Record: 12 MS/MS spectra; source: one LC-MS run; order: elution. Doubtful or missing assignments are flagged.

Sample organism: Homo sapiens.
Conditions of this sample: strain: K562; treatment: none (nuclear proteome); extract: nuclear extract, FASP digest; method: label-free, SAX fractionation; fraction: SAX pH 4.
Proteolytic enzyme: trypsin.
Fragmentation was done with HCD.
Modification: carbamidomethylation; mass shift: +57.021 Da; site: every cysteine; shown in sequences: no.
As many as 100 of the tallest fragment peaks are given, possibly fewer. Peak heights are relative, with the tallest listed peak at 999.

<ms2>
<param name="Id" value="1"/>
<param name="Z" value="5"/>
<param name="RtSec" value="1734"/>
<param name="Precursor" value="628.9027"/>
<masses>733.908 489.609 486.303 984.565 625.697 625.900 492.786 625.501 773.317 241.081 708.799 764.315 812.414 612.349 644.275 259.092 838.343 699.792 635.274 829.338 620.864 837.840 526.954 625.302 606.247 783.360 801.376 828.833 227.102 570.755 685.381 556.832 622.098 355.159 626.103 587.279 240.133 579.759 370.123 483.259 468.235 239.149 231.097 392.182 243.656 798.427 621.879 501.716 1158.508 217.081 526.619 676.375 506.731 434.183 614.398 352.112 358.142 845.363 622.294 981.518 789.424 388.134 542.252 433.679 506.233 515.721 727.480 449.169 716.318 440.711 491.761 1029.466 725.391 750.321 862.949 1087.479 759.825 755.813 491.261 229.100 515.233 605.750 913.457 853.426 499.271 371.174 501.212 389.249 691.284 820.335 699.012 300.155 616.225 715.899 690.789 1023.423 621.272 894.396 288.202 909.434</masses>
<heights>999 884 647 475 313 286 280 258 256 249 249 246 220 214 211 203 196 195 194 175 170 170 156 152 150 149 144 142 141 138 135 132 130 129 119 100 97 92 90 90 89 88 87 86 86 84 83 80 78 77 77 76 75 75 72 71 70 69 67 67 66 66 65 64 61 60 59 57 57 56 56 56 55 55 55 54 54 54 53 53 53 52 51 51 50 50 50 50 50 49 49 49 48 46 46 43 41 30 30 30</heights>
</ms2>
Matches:
#1 EEKREEPMEEEEEPEQKPCLKPTLR (99%)
Monoisotopic mass: 3139.4802 Da; Precursor mass error: -1.0 ppm; Organism: Homo sapiens; Precursor neutral mass: 3139.477 Da
Marked peaks:
* 227.102 = int(EP)
* 229.100 = int(PM)
* 231.097 = a2
* 241.081 = b2-H2O
* 243.656 = y4(2+)
* 259.092 = b2
* 288.202 = y2
* 355.159 = int(PEQ)
* 358.142 = int(EPM)
* 370.123 = int(EEE-H2O)
* 371.174 = int(PCL)
* 388.134 = int(EEE)
* 389.249 = y3
* 392.182 = b6-H2O(2+)
* 440.711 = b7-H2O(2+)
* 486.303 = y4
* 489.609 = y12(3+)
* 492.786 = y8(2+)
* 499.271 = int(KPCL)
* 506.233 = b8-H2O(2+)
* 506.731 = b8-H2O(2+) M+1
* 515.233 = b8(2+)
* 556.832 = y9(2+)
* 570.755 = b9-H2O(2+)
* 579.759 = b9(2+)
* 612.349 = y10-NH3(2+)
* 614.398 = y5
* 616.225 = int(PMEEE)
* 620.864 = y10(2+)
* 625.302 = parent-H2O(5+)
* 625.501 = parent-NH3(5+)
* 625.697 = parent-NH3(5+) M+1
* 625.900 = parent-NH3(5+) M+2
* 626.103 = parent-NH3(5+) M+3
* 635.274 = b10-H2O(2+)
* 644.275 = b10(2+)
* 676.375 = y11-H2O(2+)
* 685.381 = y11(2+)
* 699.792 = b11-H2O(2+)
* 708.799 = b11(2+)
* 725.391 = y12-NH3(2+)
* 727.480 = y6
* 733.908 = y12(2+)
* 764.315 = b12-H2O(2+)
* 773.317 = b12(2+)
* 783.360 = b6-H2O
* 789.424 = y13-H2O(2+)
* 798.427 = y13(2+)
* 801.376 = b6
* 828.833 = b13-H2O(2+)
* 829.338 = b13-NH3(2+)
* 837.840 = b13(2+)
* 838.343 = b13(2+) M+1
* 862.949 = y14(2+)
* 984.565 = y8
* 1029.466 = b8
* 1158.508 = b9

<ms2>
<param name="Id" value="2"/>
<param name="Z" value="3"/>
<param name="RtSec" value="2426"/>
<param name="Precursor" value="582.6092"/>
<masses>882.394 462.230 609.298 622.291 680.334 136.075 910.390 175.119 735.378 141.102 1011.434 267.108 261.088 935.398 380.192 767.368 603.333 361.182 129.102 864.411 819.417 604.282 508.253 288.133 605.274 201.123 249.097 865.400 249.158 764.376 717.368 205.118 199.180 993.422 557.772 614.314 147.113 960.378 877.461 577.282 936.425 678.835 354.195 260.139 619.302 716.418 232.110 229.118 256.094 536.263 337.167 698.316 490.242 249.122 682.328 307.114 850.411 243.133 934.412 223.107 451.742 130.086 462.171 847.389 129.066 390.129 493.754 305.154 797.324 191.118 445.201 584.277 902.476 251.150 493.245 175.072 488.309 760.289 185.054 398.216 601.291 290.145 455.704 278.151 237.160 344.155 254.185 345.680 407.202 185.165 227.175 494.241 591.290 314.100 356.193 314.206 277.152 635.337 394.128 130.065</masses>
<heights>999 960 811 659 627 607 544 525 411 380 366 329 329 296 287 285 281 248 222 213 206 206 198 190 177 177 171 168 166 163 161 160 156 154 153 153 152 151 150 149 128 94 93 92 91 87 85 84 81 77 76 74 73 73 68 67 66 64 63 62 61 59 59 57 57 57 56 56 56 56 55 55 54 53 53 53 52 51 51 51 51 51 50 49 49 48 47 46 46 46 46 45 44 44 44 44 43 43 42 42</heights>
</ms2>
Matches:
#1 EHLQNLEN(deam)SAFTADR (99%)
Monoisotopic mass: 1744.8016 Da; Precursor mass error: +2.4 ppm; Organism: Homo sapiens; Precursor neutral mass: 1744.806 Da
Marked peaks:
* 175.119 = y1
* 223.107 = y4-NH3(2+)
* 243.133 = int(LE)
* 249.097 = b2-H2O
* 249.122 = int(FT)
* 251.150 = int(HL)
* 267.108 = b2
* 290.145 = y2
* 305.154 = y5(2+)
* 344.155 = y3-NH3
* 356.193 = int(LQN)
* 361.182 = y3
* 380.192 = b3
* 445.201 = y4-NH3
* 462.230 = y4
* 490.242 = b4-H2O
* 508.253 = b4
* 591.290 = y5-H2O
* 604.282 = b5-H2O
* 609.298 = y5
* 622.291 = b5
* 680.334 = y6
* 717.368 = b6-H2O
* 735.378 = b6
* 767.368 = y7
* 847.389 = b7-NH3
* 882.394 = y8
* 993.422 = y9-H2O
* 1011.434 = y9

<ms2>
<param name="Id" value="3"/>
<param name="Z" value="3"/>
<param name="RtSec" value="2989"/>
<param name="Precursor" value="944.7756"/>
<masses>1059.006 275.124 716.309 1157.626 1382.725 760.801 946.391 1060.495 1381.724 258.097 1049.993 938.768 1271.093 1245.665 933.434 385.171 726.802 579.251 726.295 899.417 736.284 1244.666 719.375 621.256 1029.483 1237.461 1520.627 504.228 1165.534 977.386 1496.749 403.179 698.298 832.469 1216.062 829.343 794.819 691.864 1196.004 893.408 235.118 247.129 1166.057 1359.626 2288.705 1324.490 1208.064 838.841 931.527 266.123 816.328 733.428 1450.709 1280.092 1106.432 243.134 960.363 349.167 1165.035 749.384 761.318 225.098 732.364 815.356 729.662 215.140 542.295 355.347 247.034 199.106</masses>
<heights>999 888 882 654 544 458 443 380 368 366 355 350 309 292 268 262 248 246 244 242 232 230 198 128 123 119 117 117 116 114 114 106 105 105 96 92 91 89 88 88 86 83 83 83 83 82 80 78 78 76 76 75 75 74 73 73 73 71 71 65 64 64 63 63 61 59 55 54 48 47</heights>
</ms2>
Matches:
#1 HHQTPDPHQEEN(deam)HSPEVIGTWSLR (75%)
#2 HHQTPDPHQ(deam)EENHSPEVIGTWSLR (15%)
The site of the modification is ambiguous.
Organism: Homo sapiens; Precursor neutral mass: 2831.305 Da
Marked peaks for the leading candidate:
* 199.106 = int(TP)
* 225.098 = int(HS)
* 235.118 = int(PH)
* 247.129 = a2
* 266.123 = int(HQ)
* 275.124 = b2
* 385.171 = b3-H2O
* 403.179 = b3
* 504.228 = b4
* 621.256 = int(PHQEE)
* 698.298 = b6-H2O
* 716.309 = b6
* 719.375 = y6
* 726.295 = b12(2+)
* 726.802 = b12(2+) M+1
* 736.284 = int(PHQEEN(deam))
* 794.819 = b13(2+)
* 829.343 = b14-H2O(2+)
* 832.469 = y7
* 931.527 = y8
* 933.434 = y16-NH3(2+)
* 938.768 = parent-H2O(3+)
* 1049.993 = y18-H2O(2+)
* 1059.006 = y18(2+)
* 1157.626 = y10
* 1165.035 = y20(2+)
* 1165.534 = y20(2+) M+1
* 1244.666 = y11
* 1245.665 = y11 M+1
* 1271.093 = y22-NH3(2+)
* 1381.724 = y12
* 1382.725 = y12 M+1
* 1496.749 = y13

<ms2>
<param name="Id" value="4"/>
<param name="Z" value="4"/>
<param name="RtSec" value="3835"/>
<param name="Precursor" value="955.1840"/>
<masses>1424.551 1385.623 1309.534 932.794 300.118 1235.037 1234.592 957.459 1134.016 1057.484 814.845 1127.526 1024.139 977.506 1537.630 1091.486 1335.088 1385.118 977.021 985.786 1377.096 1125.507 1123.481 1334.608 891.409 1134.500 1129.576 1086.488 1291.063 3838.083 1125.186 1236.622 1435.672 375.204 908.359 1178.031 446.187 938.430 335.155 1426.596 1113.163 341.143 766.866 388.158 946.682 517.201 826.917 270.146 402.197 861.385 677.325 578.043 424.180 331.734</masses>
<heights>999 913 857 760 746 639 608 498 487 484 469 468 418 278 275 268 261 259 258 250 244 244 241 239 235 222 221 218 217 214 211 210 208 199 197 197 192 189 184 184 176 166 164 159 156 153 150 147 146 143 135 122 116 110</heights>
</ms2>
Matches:
#1 STEQTTTNSVTSLNSPHSGLHTIN(deam)GEGMEESQSPMK (90%)
Monoisotopic mass: 3816.7054 Da; Precursor mass error: +0.4 ppm; Organism: Homo sapiens; Precursor neutral mass: 3816.707 Da
Marked peaks:
* 300.118 = b3-H2O
* 375.204 = y3
* 402.197 = int(TNSV)
* 446.187 = b4
* 677.325 = y6
* 985.786 = y28(3+)
* 1057.484 = y30(3+)
* 1123.481 = y10
* 1125.507 = y21-NH3(2+)
* 1134.016 = y21(2+)
* 1291.063 = y24(2+)
* 1309.534 = y12
* 1334.608 = y25(2+)
* 1385.118 = y26(2+)
* 1424.551 = y13
* 1537.630 = y14

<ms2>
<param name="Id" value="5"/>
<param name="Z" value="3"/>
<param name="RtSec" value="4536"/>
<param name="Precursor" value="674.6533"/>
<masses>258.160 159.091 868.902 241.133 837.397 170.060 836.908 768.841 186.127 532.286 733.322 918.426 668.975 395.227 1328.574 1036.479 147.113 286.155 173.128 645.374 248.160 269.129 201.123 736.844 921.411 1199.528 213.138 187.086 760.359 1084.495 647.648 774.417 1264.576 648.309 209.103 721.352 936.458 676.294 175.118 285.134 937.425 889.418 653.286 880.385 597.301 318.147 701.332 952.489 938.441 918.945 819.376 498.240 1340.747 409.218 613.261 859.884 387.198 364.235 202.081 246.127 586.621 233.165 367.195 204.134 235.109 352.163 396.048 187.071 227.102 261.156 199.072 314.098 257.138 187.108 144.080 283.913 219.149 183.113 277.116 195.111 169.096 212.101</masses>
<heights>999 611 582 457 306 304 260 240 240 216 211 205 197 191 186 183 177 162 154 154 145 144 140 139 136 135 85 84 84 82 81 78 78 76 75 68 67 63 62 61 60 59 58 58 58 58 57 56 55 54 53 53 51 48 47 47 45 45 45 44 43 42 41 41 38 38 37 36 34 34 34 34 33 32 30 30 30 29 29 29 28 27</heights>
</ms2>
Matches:
#1 WVTVAHEDYM(ox)ELHFTK (99%)
Monoisotopic mass: 2020.9353 Da; Precursor mass error: +1.4 ppm; Organism: Homo sapiens; Precursor neutral mass: 2020.938 Da
Marked peaks:
* 147.113 = y1
* 159.091 = W immonium
* 173.128 = int(VT-CO)
* 183.113 = int(VT-H2O)
* 201.123 = int(VT)
* 209.103 = int(AH)
* 248.160 = y2
* 257.138 = int(HF-CO)
* 258.160 = a2
* 285.134 = int(HF)
* 286.155 = b2
* 387.198 = b3
* 395.227 = y3
* 409.218 = int(TVAH)
* 532.286 = y4
* 645.374 = y5
* 668.975 = parent-NH3(3+)
* 733.322 = y11(2+)
* 736.844 = b12-H2O(2+)
* 768.841 = y12(2+)
* 774.417 = y6
* 859.884 = y14-H2O(2+)
* 868.902 = y14(2+)
* 918.426 = y15(2+)
* 938.441 = b8
* 1084.495 = y8
* 1199.528 = y9
* 1264.576 = y10-CH4SO
* 1328.574 = y10

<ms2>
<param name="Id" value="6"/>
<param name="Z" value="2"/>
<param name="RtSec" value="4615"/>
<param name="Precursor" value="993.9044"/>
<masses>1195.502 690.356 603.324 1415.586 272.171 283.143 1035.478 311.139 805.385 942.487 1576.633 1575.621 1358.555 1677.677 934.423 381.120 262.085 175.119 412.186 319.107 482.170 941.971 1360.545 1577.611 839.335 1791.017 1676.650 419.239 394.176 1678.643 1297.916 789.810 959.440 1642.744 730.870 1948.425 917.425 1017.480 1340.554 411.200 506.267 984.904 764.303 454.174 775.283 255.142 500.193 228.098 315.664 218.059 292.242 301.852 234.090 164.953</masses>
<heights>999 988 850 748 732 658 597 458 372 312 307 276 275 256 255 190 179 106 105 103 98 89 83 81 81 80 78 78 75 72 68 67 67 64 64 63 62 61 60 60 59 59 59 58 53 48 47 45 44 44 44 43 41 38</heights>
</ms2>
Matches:
#1 FYTCGYCTEDSPSFPR (99%)
Monoisotopic mass: 1985.7924 Da; Precursor mass error: +0.9 ppm; Organism: Homo sapiens; Precursor neutral mass: 1985.794 Da
Marked peaks:
* 175.119 = y1
* 218.059 = int(CG)
* 234.090 = int(TC-CO)
* 255.142 = y2-NH3
* 262.085 = int(TC)
* 272.171 = y2
* 283.143 = a2
* 311.139 = b2
* 319.107 = int(TCG)
* 381.120 = int(CGY)
* 394.176 = b3-H2O
* 412.186 = b3
* 419.239 = y3
* 482.170 = int(YTCG)
* 506.267 = y4
* 603.324 = y5
* 690.356 = y6
* 805.385 = y7
* 934.423 = y8
* 984.904 = parent-H2O(2+)
* 1035.478 = y9
* 1195.502 = y10
* 1340.554 = y11-H2O
* 1358.555 = y11
* 1415.586 = y12
* 1575.621 = y13
* 1576.633 = y13 M+1
* 1676.650 = y14

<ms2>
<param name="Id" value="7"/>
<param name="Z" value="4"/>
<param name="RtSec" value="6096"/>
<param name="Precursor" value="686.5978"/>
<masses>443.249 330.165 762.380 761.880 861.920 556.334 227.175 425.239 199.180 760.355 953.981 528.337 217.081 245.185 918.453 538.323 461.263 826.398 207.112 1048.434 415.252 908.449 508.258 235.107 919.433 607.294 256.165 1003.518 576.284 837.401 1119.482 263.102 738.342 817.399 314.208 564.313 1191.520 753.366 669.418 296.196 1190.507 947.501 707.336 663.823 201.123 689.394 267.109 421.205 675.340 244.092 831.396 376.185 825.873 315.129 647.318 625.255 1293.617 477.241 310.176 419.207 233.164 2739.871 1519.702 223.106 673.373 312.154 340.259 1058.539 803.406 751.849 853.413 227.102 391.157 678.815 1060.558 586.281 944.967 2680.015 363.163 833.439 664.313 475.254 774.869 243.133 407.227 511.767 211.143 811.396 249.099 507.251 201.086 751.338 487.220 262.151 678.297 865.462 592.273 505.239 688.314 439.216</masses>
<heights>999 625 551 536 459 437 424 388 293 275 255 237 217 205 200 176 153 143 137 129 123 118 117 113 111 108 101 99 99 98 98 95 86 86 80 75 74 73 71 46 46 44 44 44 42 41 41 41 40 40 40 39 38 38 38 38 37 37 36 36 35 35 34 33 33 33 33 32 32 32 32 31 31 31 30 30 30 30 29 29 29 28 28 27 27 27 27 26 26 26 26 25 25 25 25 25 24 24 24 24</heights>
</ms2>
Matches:
#1 YAQDFLVAIAEPVCRPTHVHEYK (99%)
Monoisotopic mass: 2742.3588 Da; Precursor mass error: +1.2 ppm; Organism: Homo sapiens; Precursor neutral mass: 2742.362 Da
Marked peaks:
* 207.112 = a2
* 235.107 = b2
* 256.165 = int(AIA)
* 310.176 = y2
* 315.129 = int(AQD)
* 363.163 = b3
* 376.185 = int(DFL)
* 391.157 = int(QDF)
* 421.205 = y3-H2O
* 439.216 = y3
* 475.254 = int(DFLV)
* 508.258 = y12(3+)
* 576.284 = y4
* 625.255 = b5
* 663.823 = y10(2+)
* 675.340 = y5
* 738.342 = b6
* 753.366 = y12-NH3(2+)
* 761.880 = y12(2+)
* 762.380 = y12(2+) M+1
* 817.399 = y13-H2O(2+)
* 826.398 = y13(2+)
* 837.401 = b7
* 853.413 = y14-NH3(2+)
* 861.920 = y14(2+)
* 908.449 = b8
* 918.453 = y15(2+)
* 944.967 = y16-H2O(2+)
* 953.981 = y16(2+)
* 1003.518 = y17(2+)

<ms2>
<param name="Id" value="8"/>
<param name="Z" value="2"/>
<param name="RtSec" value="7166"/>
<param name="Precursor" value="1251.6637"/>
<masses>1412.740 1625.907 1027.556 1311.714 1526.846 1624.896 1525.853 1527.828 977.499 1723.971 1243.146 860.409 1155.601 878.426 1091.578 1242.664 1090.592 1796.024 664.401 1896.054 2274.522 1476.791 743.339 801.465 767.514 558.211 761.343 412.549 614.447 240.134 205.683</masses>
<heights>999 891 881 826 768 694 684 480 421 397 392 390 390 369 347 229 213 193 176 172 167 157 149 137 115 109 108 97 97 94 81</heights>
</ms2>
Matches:
#1 EKDSFTAVVITGVQPEHIQYLK (90%)
Monoisotopic mass: 2501.3166 Da; Precursor mass error: -1.5 ppm; Organism: Homo sapiens; Precursor neutral mass: 2501.313 Da
Marked peaks:
* 240.134 = b2-H2O
* 664.401 = y5
* 761.343 = b7-H2O
* 801.465 = y6
* 860.409 = b8-H2O
* 878.426 = b8
* 977.499 = b9
* 1027.556 = y8
* 1090.592 = b10
* 1155.601 = y9
* 1242.664 = parent-H2O(2+)
* 1243.146 = parent-NH3(2+)
* 1311.714 = y11
* 1412.740 = y12
* 1525.853 = y13
* 1526.846 = y13 M+1
* 1624.896 = y14
* 1625.907 = y14 M+1
* 1723.971 = y15
* 1896.054 = y17

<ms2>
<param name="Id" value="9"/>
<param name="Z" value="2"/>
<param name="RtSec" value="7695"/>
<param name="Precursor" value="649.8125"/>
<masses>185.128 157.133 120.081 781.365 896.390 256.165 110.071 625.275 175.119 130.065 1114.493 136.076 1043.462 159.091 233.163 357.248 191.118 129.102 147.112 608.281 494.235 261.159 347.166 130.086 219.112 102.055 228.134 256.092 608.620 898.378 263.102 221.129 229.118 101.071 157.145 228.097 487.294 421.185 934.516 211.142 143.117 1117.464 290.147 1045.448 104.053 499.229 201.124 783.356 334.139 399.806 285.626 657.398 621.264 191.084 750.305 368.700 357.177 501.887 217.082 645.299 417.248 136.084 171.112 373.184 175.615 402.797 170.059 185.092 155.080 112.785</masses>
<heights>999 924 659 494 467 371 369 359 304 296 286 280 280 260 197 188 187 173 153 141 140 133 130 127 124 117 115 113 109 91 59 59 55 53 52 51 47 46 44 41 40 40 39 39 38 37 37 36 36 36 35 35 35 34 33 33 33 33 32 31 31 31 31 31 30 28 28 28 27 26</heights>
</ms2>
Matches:
#1 ALAFN(deam)GVMFGDR (99%)
Monoisotopic mass: 1297.6125 Da; Precursor mass error: -1.6 ppm; Organism: Homo sapiens; Precursor neutral mass: 1297.610 Da
Marked peaks:
* 104.053 = M immonium
* 120.081 = F immonium
* 157.133 = a2
* 175.119 = y1
* 185.128 = b2
* 191.118 = int(AF-CO)
* 219.112 = int(AF)
* 256.165 = b3
* 263.102 = int(FN(deam))
* 290.147 = y2
* 334.139 = int(AFN(deam))
* 347.166 = y3
* 494.235 = y4
* 625.275 = y5
* 781.365 = y7
* 896.390 = y8
* 1043.462 = y9
* 1114.493 = y10

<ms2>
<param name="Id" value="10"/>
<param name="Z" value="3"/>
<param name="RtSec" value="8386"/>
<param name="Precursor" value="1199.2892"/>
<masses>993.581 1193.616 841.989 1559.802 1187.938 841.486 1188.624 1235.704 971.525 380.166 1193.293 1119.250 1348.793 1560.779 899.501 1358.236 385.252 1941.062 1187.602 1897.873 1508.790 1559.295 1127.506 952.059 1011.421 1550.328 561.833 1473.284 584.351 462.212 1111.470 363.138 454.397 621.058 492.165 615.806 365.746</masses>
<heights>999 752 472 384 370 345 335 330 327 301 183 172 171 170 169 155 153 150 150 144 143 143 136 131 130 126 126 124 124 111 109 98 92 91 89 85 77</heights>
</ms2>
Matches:
#1 QNHVTADDFVQTSVIGSN(deam)GYILNKPALQAQPLR (90%)
Monoisotopic mass: 3594.8431 Da; Precursor mass error: +0.8 ppm; Organism: Homo sapiens; Precursor neutral mass: 3594.846 Da
Marked peaks:
* 363.138 = b3-NH3
* 380.166 = b3
* 385.252 = y3
* 462.212 = b4-NH3
* 584.351 = y5
* 841.486 = y15(2+)
* 841.989 = y15(2+) M+1
* 993.581 = y9
* 1011.421 = b9-NH3
* 1127.506 = b10
* 1193.293 = parent-H2O(3+)
* 1193.616 = parent-NH3(3+)
* 1235.704 = y11
* 1348.793 = y12
* 1358.236 = y25(2+)
* 1473.284 = y27(2+)
* 1508.790 = y28(2+)
* 1550.328 = y29-H2O(2+)
* 1559.295 = y29(2+)
* 1559.802 = y29(2+) M+1
* 1897.873 = b18-NH3
* 1941.062 = y18

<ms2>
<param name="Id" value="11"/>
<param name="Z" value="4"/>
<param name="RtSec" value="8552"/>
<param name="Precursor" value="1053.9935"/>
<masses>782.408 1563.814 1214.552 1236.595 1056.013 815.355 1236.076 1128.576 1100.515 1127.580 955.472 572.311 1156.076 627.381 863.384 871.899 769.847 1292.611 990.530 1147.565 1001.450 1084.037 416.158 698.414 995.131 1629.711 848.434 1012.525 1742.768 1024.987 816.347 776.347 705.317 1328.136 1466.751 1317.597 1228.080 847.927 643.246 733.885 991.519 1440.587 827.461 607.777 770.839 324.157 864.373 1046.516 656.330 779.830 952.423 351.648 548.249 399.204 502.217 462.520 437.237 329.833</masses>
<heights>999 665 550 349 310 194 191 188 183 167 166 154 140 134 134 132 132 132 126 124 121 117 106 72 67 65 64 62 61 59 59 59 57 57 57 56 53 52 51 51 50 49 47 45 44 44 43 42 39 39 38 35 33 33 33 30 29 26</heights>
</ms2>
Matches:
#1 NSTIRPGCDVNPSCALCGSGSINTMPPEIHYEAPLLER (90%)
Monoisotopic mass: 4211.9497 Da; Precursor mass error: -1.1 ppm; Organism: Homo sapiens; Precursor neutral mass: 4211.945 Da
Marked peaks:
* 416.158 = int(PSCA)
* 437.237 = int(PPEI)
* 572.311 = b5
* 607.777 = b11(2+)
* 627.381 = y5
* 643.246 = int(PGCDVN)
* 698.414 = y6
* 733.885 = y12(2+)
* 770.839 = b14-H2O(2+)
* 779.830 = b14(2+)
* 782.408 = y13(2+)
* 815.355 = b15(2+)
* 827.461 = y7
* 847.927 = y14(2+)
* 848.434 = y14(2+) M+1
* 863.384 = b16-NH3(2+)
* 871.899 = b16(2+)
* 955.472 = y16(2+)
* 990.530 = y8
* 1001.450 = b9
* 1046.516 = y18-H2O(2+)
* 1084.037 = y19(2+)
* 1100.515 = b10
* 1127.580 = y9
* 1128.576 = y9 M+1
* 1147.565 = y21-NH3(2+)
* 1156.076 = y21(2+)
* 1214.552 = b11
* 1236.076 = y22(2+)
* 1292.611 = y23(2+)
* 1328.136 = y24(2+)
* 1466.751 = y12
* 1563.814 = y13
* 1629.711 = b15
* 1742.768 = b16

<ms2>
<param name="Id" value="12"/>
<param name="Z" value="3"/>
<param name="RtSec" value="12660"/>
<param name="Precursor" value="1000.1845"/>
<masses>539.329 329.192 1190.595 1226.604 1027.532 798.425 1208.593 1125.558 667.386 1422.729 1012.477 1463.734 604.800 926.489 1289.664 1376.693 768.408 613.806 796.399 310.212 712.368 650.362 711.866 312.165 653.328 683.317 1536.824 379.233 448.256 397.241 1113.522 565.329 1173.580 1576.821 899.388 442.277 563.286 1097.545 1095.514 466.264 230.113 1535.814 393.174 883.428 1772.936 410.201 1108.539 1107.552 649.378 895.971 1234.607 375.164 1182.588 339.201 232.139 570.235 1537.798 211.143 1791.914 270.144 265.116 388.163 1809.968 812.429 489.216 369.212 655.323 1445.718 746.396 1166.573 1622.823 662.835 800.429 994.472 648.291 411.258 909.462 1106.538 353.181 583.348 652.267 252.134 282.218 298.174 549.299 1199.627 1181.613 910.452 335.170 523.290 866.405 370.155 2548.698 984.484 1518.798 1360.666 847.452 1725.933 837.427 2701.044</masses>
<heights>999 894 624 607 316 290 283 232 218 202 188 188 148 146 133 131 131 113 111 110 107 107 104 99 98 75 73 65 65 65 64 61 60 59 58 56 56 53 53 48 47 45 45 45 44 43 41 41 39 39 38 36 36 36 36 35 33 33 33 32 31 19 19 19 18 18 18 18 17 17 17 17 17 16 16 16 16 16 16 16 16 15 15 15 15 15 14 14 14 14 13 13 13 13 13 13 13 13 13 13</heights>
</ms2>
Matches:
#1 LPPTNCISELTPVISSVYTQMQPLPGR (95%)
Monoisotopic mass: 2997.5304 Da; Precursor mass error: +0.4 ppm; Organism: Homo sapiens; Precursor neutral mass: 2997.532 Da
Marked peaks:
* 211.143 = b2
* 230.113 = int(TQ)
* 232.139 = y2
* 265.116 = int(YT)
* 298.174 = int(TPV)
* 310.212 = int(PVI)
* 312.165 = y3-NH3
* 329.192 = y3
* 339.201 = int(QPL)
* 375.164 = int(YTQ-H2O)
* 388.163 = int(NCI)
* 393.174 = int(YTQ)
* 397.241 = int(PVIS)
* 410.201 = int(PPTN)
* 411.258 = int(LTPV)
* 442.277 = y4
* 523.290 = b5
* 539.329 = y5
* 570.235 = int(PPTNC)
* 650.362 = y6-NH3
* 655.323 = a6
* 667.386 = y6
* 683.317 = b6
* 768.408 = a7
* 796.399 = b7
* 798.425 = y7
* 866.405 = b8-NH3
* 883.428 = b8
* 909.462 = y8-NH3
* 926.489 = y8
* 984.484 = a9
* 994.472 = b9-H2O
* 1012.477 = b9
* 1027.532 = y9
* 1107.552 = b10-H2O
* 1108.539 = b10-NH3
* 1125.558 = b10
* 1173.580 = y10-NH3
* 1190.595 = y10
* 1208.593 = b11-H2O
* 1226.604 = b11
* 1289.664 = y11
* 1376.693 = y12
* 1422.729 = b13
* 1445.718 = y13-H2O
* 1463.734 = y13
* 1518.798 = b14-NH3
* 1535.814 = b14
* 1536.824 = b14 M+1
* 1576.821 = y14
* 1622.823 = b15
* 1772.936 = y16
* 1791.914 = b17-NH3